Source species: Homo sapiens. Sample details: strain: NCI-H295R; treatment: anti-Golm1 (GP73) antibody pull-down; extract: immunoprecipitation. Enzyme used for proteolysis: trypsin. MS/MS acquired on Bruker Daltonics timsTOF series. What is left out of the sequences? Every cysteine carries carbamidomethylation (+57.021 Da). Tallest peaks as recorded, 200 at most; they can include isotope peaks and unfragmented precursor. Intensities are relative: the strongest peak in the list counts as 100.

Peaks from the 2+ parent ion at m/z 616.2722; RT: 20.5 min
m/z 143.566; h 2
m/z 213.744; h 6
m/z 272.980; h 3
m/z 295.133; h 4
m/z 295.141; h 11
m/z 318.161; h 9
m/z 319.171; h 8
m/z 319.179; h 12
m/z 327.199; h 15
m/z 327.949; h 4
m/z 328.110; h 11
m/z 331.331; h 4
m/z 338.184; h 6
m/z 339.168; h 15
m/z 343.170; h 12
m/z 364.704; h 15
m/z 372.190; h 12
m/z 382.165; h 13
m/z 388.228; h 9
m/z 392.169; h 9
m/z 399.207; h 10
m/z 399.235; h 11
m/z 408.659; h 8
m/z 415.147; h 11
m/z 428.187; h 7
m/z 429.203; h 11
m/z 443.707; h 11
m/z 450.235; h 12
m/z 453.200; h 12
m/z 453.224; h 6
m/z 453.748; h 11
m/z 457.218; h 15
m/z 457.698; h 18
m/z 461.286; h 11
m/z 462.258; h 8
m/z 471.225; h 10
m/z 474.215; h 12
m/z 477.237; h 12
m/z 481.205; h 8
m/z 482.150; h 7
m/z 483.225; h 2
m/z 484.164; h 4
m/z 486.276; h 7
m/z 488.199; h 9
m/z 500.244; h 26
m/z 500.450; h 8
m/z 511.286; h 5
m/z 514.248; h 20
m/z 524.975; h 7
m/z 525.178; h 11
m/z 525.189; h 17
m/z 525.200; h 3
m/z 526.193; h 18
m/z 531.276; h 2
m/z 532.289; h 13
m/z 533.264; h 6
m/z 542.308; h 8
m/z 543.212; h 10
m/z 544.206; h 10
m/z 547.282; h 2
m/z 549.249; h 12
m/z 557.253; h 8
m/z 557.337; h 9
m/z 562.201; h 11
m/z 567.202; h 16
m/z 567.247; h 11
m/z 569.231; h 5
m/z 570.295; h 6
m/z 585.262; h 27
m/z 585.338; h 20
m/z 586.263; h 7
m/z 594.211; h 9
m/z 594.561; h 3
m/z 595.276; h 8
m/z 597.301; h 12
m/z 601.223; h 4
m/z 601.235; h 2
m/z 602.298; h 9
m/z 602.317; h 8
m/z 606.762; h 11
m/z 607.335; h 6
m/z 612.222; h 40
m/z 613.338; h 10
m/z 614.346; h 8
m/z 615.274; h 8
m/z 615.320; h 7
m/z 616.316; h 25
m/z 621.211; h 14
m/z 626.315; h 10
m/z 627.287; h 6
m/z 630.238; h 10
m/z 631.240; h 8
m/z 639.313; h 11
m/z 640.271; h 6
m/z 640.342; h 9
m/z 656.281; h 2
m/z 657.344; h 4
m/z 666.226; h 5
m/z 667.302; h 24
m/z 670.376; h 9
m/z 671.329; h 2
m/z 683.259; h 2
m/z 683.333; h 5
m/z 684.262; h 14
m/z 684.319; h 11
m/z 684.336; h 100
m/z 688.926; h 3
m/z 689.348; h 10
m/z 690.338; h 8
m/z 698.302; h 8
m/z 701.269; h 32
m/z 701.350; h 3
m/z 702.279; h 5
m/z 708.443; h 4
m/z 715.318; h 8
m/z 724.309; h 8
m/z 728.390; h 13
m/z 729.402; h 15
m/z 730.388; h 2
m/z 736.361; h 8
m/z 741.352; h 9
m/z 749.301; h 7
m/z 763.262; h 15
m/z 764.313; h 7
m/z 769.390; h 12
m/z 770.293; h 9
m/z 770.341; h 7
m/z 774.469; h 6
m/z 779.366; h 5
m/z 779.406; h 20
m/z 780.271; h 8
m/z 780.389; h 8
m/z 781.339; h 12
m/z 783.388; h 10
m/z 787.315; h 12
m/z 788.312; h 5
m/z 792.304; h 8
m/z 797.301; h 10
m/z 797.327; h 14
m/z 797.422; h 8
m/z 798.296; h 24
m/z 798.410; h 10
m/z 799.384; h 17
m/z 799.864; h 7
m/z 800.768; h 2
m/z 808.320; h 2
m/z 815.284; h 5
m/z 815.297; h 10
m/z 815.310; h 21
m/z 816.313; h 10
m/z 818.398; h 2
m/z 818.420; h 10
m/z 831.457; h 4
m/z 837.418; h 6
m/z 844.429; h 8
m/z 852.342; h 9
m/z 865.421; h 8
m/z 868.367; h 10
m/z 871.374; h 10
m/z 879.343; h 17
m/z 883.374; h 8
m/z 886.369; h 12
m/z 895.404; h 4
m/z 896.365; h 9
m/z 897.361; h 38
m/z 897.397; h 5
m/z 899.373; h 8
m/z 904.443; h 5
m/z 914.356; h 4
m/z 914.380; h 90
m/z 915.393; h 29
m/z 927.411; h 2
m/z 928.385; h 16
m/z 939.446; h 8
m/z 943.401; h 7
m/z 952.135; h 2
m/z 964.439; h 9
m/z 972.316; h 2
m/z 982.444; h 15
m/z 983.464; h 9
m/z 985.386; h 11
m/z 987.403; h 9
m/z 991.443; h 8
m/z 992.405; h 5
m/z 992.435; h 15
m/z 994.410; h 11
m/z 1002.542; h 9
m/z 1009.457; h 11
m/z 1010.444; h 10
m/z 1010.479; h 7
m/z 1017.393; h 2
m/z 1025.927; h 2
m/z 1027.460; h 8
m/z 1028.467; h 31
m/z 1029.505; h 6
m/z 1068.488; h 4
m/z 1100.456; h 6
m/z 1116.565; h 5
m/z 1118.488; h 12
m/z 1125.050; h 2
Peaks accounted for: y3 at 318.161; y5 at 531.276; y6 at 602.317; y7 at 689.348; y9 at 904.443; b3 at 328.110; b4 at 415.147; b5 at 543.212; b6 at 630.238; b7 at 701.269; b8 at 815.310; b9 at 914.380; b10 at 1027.460; y5-NH3 at 514.248; y7-H2O at 671.329; y8-H2O at 799.384; y10-H2O at 983.464; b5-H2O at 525.189; b6-H2O at 612.222; b7-H2O at 683.259; b8-H2O at 797.301; b8-NH3 at 798.296; b9-H2O at 896.365; b9-NH3 at 897.361; b10-H2O at 1009.457; b10-NH3 at 1010.444; a8 at 787.315; int(NVL) at 327.199; int(PSQSAN) at 585.262; int(PSQSAN) 13C at 586.263; b6 13C at 631.240; b7 13C at 702.279; a8 13C at 788.312; b8 13C at 816.313
Best match: DDPSQSANVLGE - secure
Mods: none
Calculated monoisotopic mass: 1230.5364 Da
Error: -5.3 ppm
Matched intensity: 25%
Backbone bonds with an ion: 8 of 11
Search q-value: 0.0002
Source protein: Immunoglobulin G-binding protein A (spa, P38507)
Protein positions: 70-81
Stretches of unproven order: D1-P3, G11-E12